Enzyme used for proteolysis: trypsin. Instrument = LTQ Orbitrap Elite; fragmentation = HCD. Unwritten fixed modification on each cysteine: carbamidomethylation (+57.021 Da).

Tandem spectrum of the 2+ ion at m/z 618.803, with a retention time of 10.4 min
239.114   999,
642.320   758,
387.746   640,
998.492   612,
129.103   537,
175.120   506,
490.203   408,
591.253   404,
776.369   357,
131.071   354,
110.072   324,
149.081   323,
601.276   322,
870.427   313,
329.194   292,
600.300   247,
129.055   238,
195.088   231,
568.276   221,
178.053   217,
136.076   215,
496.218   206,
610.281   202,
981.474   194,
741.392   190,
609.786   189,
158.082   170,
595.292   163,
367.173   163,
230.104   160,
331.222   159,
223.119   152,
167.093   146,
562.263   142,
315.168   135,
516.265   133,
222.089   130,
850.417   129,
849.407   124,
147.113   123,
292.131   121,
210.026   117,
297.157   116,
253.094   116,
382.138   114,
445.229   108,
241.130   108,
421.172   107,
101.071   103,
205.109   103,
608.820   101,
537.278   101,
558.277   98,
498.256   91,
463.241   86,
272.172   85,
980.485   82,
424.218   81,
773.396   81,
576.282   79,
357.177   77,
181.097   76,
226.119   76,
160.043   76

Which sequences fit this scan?
THQEVPSEPGR - secure

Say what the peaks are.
{"imm Q": 101.071, "imm H": 110.072, "y1": 175.120, "b2": 239.114, "y3": 329.194, "internal-QEV": 357.177, "b3": 367.173, "b4": 496.218, "y10^2+": 568.276, "b5": 595.292, "y6": 642.320, "y7": 741.392, "y8": 870.427, "y9-18": 980.485, "y9-17": 981.474, "y9": 998.492}

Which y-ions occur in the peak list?
y1, y3, y6, y7, y8, y9 and y10.

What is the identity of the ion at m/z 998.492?
That's y9 at m/z 998.492, in other words the last 9 residues (QEVPSEPGR), charge 1+.

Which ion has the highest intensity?
The m/z 239.114 peak is b2, meaning the first 2 residues (TH), charge 1+.